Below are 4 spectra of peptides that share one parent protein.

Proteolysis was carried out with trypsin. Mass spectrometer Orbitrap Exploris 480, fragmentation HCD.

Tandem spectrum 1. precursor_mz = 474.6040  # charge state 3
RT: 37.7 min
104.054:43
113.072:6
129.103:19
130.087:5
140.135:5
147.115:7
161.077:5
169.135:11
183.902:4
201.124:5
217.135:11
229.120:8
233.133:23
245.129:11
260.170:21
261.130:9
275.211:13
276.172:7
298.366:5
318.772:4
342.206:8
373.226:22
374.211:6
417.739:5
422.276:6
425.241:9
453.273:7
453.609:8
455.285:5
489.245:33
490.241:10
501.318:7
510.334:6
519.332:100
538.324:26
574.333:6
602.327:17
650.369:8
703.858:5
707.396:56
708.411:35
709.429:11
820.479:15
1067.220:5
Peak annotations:
m/z 104.05: Imm-M
m/z 129.10: y1-H2O
m/z 130.09: y1-NH3
m/z 147.12: y1
m/z 201.12: internal LD-CO
m/z 217.14: internal PF-CO
m/z 229.12: internal LD
m/z 233.13: a2
m/z 245.13: internal PF
m/z 260.17: y4²⁺
m/z 261.13: b2
m/z 275.21: y2
m/z 276.17: internal FK
m/z 342.21: internal LLD
m/z 373.23: internal PFK
m/z 374.21: b3
m/z 422.28: y3
m/z 425.24: b4-CH4SO
m/z 453.27: parent-CH4SO³⁺
m/z 453.61: parent-CH4SO³⁺ M+1
m/z 489.25: b4
m/z 519.33: y4
m/z 538.32: b5-CH4SO
m/z 574.33: a5
m/z 602.33: b5
m/z 650.37: y5
m/z 707.40: y6
m/z 820.48: y7
Interpretation: M(ox)LLDLLGMPFKK
Probability correct: 99%

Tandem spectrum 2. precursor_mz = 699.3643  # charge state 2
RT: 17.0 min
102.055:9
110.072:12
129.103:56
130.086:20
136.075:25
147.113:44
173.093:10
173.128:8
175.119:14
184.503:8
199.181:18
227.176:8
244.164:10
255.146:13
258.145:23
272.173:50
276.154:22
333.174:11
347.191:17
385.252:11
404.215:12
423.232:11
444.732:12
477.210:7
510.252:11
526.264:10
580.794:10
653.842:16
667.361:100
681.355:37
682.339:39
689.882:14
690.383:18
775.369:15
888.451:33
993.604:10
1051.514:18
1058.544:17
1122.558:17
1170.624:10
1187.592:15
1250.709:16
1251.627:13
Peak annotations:
m/z 102.06: Imm-E
m/z 129.10: y1-H2O
m/z 130.09: y1-NH3
m/z 136.08: Imm-Y
m/z 147.11: y1
m/z 258.15: y2-H2O
m/z 276.15: y2
m/z 347.19: y3
m/z 444.73: b7²⁺
m/z 510.25: y4
m/z 526.26: b8²⁺
m/z 667.36: parent-CH4SO²⁺
m/z 775.37: b6
m/z 888.45: b7
m/z 1051.51: b8
m/z 1122.56: b9
Interpretation: M(ox)TRLEQIYAEK
Probability correct: 99%
Probable co-eluting peptide: LILTRPAVEAGEK, charge 2, m/z 698.92; its peaks: b2 227.18, y3 333.17, y4 404.22, b9 993.60, b12 1250.71

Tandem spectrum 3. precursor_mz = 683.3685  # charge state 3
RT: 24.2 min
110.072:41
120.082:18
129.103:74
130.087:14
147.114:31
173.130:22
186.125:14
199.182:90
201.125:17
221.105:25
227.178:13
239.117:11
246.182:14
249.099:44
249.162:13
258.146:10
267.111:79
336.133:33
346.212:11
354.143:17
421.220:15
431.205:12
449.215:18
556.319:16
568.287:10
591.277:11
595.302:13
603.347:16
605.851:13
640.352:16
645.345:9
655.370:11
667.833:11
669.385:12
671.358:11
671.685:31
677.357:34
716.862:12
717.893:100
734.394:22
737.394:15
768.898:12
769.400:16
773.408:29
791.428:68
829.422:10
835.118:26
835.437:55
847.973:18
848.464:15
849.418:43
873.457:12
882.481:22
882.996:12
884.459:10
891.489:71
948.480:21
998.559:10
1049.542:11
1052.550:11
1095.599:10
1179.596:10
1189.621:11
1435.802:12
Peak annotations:
m/z 110.07: Imm-H
m/z 120.08: Imm-F
m/z 129.10: y1-H2O
m/z 130.09: y1-NH3
m/z 147.11: y1
m/z 173.13: internal SI-CO
m/z 201.13: internal SI
m/z 239.12: a2
m/z 246.18: y2
m/z 249.10: b2-H2O
m/z 267.11: b2
m/z 336.13: b3-H2O
m/z 354.14: b3
m/z 449.22: b4-H2O
m/z 677.36: parent-H2O³⁺
m/z 717.89: y12²⁺
m/z 768.90: b13²⁺
m/z 769.40: b13²⁺ M+1
m/z 791.43: y13²⁺
m/z 847.97: y14²⁺
m/z 882.48: y7
m/z 891.49: y15²⁺
m/z 1095.60: y9
Interpretation: EHSIFPEINVDRVEHVK
Probability correct: 90%

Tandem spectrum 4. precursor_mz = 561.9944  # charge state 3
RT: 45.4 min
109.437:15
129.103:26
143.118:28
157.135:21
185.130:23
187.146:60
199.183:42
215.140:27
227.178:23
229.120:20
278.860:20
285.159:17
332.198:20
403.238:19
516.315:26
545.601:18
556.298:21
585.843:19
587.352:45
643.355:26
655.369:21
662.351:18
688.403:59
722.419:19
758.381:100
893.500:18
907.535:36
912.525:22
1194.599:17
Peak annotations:
m/z 129.10: y1-H2O
m/z 199.18: a2
m/z 227.18: b2
m/z 332.20: y3
m/z 403.24: y4
m/z 516.32: y5
m/z 556.30: b5
m/z 587.35: y6
m/z 655.37: b6
m/z 688.40: y7
m/z 912.53: y9-H2O
Interpretation: LIEEAVVELTAIAGQK
Probability correct: 99%

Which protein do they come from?
Large ribosomal subunit protein uL5 (rplE, A0A4P6HML8, Solidesulfovibrio carbinolicus).

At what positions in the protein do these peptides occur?
MTRLEQIYAEK (1-11), LIEEAVVELTAIAGQK (49-64), EHSIFPEINVDRVEHVK (134-150), MLLDLLGMPFKK (168-179).

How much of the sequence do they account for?
Covered residues: 56/179 (31%).